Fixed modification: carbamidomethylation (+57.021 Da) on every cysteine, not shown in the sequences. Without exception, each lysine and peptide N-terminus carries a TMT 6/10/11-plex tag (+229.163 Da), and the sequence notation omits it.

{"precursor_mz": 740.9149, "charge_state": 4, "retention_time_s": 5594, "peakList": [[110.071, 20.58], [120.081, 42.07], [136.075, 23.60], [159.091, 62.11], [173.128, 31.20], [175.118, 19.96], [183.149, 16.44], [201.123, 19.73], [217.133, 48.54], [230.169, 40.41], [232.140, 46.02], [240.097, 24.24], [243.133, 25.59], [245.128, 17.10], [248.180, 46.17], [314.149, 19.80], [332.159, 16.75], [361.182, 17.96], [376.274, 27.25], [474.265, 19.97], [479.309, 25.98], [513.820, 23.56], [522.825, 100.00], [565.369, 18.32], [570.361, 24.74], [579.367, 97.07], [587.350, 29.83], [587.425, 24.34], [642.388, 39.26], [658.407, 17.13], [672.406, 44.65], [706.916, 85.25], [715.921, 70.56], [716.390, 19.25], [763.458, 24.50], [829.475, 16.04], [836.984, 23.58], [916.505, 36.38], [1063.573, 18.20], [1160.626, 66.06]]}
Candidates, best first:
* KPSSVSLWSLEQPFSIELIEGR [firm]
PTMs: only the fixed ones; Formula: C130[13C]8H220N30[15N]2O39; Calculated mass: 2959.6425 Da; Precursor mass error: -4.0 ppm; Share of listed intensity explained: 83%; Backbone bonds with an ion: 17 of 21; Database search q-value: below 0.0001; Order not fixed by the main ion series: P2-V5, L10-E11
Fragment ions:
- 120.081: immonium F
- 159.091: immonium W
- 173.128: int SL-CO
- 175.118: y1
- 201.123: int SL
- 217.133: int PF-CO
- 230.169: cleaved tag
- 232.140: y2
- 243.133: int LE
- 245.128: int PF
- 314.149: int PFS-H2O
- 332.159: int PFS
- 361.182: y3
- 474.265: y4
- 479.309: b5(2+)
- 513.820: b6-H2O(2+)
- 522.825: b6(2+)
- 570.361: b7-H2O(2+)
- 579.367: b7(2+)
- 587.350: y5
- 587.425: b1
- 672.406: b8(2+)
- 706.916: b9-H2O(2+)
- 715.921: b9(2+)
- 716.390: y6
- 763.458: b10-H2O(2+)
- 829.475: y7
- 836.984: b11(2+)
- 916.505: y8
- 1063.573: y9
- 1160.626: y10

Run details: The sample analysed here came from Mus musculus. Sample details: material: CD4+ T cell blasts; extract: streptavidin affinity purification; mixed: p110δ-AviTag vs control pull-down, unstimulated vs TCR-stimulated. For digestion, trypsin was used. Spectra were recorded on Q Exactive Plus using HCD fragmentation.